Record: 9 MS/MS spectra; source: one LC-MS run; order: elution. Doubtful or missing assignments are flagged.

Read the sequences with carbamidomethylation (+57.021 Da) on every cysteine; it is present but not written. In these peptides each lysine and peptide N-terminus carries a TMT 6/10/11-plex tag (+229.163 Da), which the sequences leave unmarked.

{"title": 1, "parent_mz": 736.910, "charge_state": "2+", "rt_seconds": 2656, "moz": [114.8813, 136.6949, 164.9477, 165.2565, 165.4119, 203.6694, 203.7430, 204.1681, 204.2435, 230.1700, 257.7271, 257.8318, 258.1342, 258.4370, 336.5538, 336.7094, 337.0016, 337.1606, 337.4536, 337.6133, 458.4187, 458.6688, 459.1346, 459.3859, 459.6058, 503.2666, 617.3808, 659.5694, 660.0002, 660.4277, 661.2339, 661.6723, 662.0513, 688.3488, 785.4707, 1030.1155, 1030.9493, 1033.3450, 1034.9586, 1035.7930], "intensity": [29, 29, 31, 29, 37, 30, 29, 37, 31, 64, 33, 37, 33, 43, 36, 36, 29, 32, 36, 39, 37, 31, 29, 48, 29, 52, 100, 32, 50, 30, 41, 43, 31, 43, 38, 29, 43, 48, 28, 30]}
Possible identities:
1. GTDANPAPGSK: 0.45
Identified fragments: 230.1700 [cleaved tag] | 503.2666 [b3] | 617.3808 [y4] | 688.3488 [b5] | 785.4707 [y6]

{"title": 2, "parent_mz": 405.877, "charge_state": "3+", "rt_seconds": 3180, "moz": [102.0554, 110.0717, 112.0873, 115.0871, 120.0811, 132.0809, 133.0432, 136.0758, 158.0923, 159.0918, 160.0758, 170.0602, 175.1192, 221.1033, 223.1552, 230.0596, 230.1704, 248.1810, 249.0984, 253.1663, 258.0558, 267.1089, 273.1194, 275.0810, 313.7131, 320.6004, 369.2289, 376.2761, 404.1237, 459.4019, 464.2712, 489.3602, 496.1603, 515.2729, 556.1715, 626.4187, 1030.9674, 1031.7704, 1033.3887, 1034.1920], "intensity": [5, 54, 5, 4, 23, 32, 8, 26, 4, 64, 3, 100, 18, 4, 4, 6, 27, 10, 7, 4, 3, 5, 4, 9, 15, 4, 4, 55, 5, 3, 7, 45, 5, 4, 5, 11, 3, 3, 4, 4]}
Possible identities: unidentified

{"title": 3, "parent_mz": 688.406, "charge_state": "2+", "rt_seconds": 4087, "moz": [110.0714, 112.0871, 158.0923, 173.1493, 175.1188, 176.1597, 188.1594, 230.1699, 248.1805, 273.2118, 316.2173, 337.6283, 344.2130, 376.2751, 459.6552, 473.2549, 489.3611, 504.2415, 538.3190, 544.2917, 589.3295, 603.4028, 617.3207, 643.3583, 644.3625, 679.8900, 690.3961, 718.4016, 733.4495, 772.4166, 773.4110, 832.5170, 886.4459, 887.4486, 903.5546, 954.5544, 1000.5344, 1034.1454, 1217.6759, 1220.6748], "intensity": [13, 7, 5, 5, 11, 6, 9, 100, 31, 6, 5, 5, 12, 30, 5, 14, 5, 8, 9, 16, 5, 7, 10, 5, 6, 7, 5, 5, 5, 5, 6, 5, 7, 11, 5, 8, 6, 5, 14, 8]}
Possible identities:
1. NEATQNIK: 0.70
Identified fragments: 230.1699 [cleaved tag] | 316.2173 [a1] | 344.2130 [b1] | 376.2751 [y1] | 473.2549 [b2] | 489.3611 [y2] | 544.2917 [b3] | 603.4028 [y3] | 679.8900 [prec-17^2] | 773.4110 [b5] | 832.5170 [y5] | 887.4486 [b6] | 903.5546 [y6] | 1000.5344 [b7]

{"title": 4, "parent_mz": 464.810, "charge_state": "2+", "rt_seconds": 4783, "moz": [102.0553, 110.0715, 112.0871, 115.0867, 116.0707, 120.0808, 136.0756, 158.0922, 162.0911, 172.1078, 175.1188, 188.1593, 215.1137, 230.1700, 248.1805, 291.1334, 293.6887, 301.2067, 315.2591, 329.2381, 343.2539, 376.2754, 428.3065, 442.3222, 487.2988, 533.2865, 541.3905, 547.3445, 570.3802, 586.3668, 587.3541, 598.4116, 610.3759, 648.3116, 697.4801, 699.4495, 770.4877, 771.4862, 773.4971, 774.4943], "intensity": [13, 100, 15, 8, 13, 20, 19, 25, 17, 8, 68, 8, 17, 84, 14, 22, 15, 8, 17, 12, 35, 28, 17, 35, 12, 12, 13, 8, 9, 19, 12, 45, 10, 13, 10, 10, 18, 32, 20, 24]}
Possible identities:
1. IVVGVGR: 0.80
2. LVVGVGR: 0.05
Leucine and isoleucine cannot be told apart here.
Identified fragments (first sequence): 112.0871 [imm R-17] | 158.0922 [y1-17] | 175.1188 [y1] | 215.1137 [y2-17] | 230.1700 [cleaved tag] | 293.6887 [y6^2] | 315.2591 [a1] | 343.2539 [b1] | 442.3222 [b2] | 487.2988 [y5] | 541.3905 [b3] | 586.3668 [y6] | 598.4116 [b4] | 697.4801 [b5]

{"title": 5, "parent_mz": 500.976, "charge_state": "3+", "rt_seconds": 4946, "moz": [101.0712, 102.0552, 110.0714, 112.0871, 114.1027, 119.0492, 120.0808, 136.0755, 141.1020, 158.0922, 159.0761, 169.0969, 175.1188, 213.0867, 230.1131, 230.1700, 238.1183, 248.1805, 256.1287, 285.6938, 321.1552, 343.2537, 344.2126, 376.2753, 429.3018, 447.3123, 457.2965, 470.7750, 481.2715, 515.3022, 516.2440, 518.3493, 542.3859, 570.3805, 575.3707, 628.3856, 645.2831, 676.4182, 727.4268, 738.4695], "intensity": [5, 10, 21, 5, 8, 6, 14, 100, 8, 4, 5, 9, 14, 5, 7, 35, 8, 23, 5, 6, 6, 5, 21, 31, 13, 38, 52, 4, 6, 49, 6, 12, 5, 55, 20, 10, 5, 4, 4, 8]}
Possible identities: no peptide assigned

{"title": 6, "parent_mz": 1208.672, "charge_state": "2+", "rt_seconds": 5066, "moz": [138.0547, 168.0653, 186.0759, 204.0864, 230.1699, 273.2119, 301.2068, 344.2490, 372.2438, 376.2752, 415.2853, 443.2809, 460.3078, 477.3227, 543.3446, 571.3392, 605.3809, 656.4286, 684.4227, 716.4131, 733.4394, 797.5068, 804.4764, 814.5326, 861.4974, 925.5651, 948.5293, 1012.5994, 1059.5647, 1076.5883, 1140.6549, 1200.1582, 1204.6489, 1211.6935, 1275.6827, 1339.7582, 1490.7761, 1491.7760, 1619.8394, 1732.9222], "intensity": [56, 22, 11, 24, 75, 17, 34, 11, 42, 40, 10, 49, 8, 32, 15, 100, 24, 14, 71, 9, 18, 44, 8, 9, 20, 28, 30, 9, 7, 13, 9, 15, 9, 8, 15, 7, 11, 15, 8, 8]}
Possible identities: unassigned

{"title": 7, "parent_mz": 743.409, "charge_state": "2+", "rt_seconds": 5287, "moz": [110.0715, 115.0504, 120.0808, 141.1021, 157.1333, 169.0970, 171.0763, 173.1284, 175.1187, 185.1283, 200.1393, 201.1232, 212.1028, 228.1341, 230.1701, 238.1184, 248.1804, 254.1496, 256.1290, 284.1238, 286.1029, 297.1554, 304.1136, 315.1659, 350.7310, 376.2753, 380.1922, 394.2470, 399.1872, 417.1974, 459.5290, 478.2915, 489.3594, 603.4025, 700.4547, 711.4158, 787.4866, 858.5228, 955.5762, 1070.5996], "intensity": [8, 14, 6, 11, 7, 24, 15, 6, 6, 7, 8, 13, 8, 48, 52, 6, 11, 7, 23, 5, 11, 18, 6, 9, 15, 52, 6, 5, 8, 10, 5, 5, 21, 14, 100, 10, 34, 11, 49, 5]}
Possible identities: unassigned

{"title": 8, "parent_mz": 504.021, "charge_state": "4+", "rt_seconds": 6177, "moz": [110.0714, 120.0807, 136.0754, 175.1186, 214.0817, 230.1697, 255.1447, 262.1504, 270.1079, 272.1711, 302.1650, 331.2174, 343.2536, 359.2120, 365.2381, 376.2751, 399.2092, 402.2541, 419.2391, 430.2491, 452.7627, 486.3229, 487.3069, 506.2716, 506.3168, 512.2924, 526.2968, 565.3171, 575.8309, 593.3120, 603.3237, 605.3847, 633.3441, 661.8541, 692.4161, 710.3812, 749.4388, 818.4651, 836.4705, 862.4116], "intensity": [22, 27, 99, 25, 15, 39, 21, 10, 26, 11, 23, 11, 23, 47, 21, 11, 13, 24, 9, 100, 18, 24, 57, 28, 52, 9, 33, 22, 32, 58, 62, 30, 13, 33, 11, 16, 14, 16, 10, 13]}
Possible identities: none found

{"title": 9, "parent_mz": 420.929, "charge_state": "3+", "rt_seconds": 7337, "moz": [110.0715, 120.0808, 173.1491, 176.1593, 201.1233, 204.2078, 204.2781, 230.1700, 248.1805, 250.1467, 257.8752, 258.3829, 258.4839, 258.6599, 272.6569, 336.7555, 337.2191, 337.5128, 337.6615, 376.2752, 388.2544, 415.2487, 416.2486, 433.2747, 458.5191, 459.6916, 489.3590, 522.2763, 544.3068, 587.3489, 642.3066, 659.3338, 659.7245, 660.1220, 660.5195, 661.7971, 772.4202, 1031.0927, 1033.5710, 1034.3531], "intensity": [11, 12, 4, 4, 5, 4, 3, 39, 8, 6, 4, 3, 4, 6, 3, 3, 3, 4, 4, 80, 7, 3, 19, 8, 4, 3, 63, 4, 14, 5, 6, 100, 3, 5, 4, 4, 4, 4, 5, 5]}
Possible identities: unidentified

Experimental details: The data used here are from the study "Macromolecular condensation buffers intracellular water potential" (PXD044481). The sample originates from Mus musculus. Primary mouse lung fibroblasts were adapted for two weeks to different temperatures and medium osmolarities to study proteome and phosphoproteome adaptation to changes in water potential. Ten samples (five conditions in duplicate) were TMT-labelled, pooled and fractionated. The sample: material: primary lung fibroblasts; tmt channels: control, hypoosmotic, hyperosmotic, low temperature, high temperature (duplicates) mixed in one run. For digestion, trypsin was used. Mass spectrometer: Q Exactive. Fragmentation method: HCD.